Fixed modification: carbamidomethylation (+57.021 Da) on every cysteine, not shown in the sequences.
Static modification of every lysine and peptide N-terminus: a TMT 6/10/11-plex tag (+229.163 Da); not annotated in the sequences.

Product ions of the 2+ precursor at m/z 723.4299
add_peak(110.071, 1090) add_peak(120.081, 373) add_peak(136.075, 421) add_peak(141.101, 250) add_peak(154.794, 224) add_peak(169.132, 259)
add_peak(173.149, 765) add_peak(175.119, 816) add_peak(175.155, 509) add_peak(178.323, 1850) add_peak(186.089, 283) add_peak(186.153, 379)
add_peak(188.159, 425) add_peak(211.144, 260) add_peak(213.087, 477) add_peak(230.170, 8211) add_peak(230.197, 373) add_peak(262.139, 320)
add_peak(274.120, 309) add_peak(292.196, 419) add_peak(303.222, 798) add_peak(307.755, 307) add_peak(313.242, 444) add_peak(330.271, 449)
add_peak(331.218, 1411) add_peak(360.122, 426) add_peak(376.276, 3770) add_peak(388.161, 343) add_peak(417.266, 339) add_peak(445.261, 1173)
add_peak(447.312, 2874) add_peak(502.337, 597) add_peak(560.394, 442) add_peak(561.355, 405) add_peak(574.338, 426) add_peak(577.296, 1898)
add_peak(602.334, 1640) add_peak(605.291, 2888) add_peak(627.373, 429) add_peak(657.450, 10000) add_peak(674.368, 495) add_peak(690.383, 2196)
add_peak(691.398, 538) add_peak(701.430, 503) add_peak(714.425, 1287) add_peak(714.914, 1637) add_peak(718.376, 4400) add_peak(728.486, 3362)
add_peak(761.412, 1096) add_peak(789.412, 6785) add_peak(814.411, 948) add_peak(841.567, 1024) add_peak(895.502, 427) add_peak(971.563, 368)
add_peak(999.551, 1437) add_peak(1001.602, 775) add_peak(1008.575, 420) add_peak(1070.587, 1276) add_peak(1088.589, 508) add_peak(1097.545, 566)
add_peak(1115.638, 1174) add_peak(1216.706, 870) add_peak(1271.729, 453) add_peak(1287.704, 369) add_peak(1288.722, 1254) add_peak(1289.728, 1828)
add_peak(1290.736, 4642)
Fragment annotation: 376.28 y1 +K, 447.31 y2 +A, 560.39 y3 +L, 657.45 y4 +P, 728.49 y5 +A, 841.57 y6 +L, 1001.60 y7 +C, 1115.64 y8 +N, 331.22 b1 +T, 445.26 b2 +N, 605.29 b3 +C, 718.38 b4 +L, 789.41 b5 +A, 999.55 b7 +PL, 1070.59 b8 +A, 303.22 a1, 417.27 a2, 577.30 a3, 690.38 a4, 761.41 a5, 714.43 p-H2O++, 714.91 p-NH3++, 211.14 int. PL, 274.12 int. CL, 230.17 whole tag
Candidate: TNCLAPLAK
Conf.: near certain
Theoretical neutral mass: 1444.8478 Da
Precursor error: -1.7 ppm
Share of listed intensity explained: 68%
Bond coverage: 8 of 8
Precursor neutral mass: 1444.845 Da
Termini: one end was not made by the enzyme

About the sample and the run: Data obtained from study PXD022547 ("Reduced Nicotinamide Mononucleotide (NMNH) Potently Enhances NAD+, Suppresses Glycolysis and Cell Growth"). The biological material was derived from Homo sapiens. Experimental condition: material: cultured cells. Peptides were produced with trypsin as the protease. Instrument used: Orbitrap Fusion Lumos. Fragmentation used: HCD.